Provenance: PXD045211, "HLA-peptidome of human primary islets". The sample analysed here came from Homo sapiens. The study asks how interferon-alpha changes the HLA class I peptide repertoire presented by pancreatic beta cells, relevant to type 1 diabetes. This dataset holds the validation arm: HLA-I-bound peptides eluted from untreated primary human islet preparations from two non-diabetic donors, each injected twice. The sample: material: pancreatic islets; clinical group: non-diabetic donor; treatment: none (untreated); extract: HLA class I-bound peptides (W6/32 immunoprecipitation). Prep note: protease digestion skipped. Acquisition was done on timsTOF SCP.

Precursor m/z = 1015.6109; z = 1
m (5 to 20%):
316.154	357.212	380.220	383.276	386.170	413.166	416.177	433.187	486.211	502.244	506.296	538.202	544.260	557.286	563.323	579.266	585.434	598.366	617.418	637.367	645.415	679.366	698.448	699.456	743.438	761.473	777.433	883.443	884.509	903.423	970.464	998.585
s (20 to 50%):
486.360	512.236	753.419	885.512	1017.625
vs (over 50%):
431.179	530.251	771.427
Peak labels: 486.360 (y4); 585.434 (y5); 316.154 (b3); 431.179 (b4); 530.251 (b5); 771.427 (b7); 884.509 (b8); 413.166 (b4-H2O); 512.236 (b5-H2O); 753.419 (b7-H2O); 743.438 (a7); 998.585 (precursor-NH3)
Hits:
1) SVEDVKLII (0.99)
Matched intensity: 56% | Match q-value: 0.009 | Source protein: Ankyrin repeat domain-containing protein 12 (ANKRD12, Q6UB98) | Position in protein: 1290-1298 | Organism: Homo sapiens | Order not shown by the fragments: S1-E3, K6-L7